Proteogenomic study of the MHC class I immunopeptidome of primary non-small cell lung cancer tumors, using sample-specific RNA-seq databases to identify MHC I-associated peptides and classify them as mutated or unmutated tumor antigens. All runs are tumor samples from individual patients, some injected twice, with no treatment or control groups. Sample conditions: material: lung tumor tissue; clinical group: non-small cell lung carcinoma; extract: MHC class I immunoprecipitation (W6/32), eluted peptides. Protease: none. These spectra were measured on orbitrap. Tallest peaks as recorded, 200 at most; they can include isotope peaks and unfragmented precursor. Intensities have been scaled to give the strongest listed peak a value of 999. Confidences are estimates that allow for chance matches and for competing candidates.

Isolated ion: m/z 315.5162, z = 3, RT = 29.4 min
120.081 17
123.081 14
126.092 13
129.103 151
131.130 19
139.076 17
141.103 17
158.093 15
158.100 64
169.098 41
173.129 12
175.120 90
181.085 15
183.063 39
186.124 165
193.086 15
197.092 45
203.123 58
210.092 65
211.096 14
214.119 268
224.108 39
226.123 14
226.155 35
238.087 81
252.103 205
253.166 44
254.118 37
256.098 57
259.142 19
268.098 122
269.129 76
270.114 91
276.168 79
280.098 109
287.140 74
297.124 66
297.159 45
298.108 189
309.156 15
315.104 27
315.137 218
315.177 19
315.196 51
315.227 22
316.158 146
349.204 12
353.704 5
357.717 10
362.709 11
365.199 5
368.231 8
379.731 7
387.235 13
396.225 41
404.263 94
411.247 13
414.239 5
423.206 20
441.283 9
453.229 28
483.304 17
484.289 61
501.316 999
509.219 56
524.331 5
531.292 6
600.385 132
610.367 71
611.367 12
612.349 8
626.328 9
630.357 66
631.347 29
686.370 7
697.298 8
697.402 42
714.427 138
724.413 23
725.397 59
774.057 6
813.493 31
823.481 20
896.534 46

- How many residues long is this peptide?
  Length: 8 residues.

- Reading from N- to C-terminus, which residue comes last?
  Residue: arginine (R).

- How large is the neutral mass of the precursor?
  Neutral mass = 3 × (m/z − 1.00728) = 943.527 Da.

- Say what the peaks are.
  y1-NH3 (158.09); y1 (175.12); a2 (203.12); y2-NH3 (259.14); y2 (276.17); y6-NH3 2+ (349.20); y6 2+ (357.72); y3-NH3 (387.24); y3 (404.26); y4-H2O (483.30); y4-NH3 (484.29); y4 (501.32); y5 (600.39); y6-NH3 (697.40); y6 (714.43); y7 (813.49)

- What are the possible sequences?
  MVNVPKTR
Estimated confidence: almost certain, 99%
Runners-up: none found

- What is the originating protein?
  Large ribosomal subunit protein eL42 (RPL36A, P83881), residues 1 to 8 (shared; other genes: 1).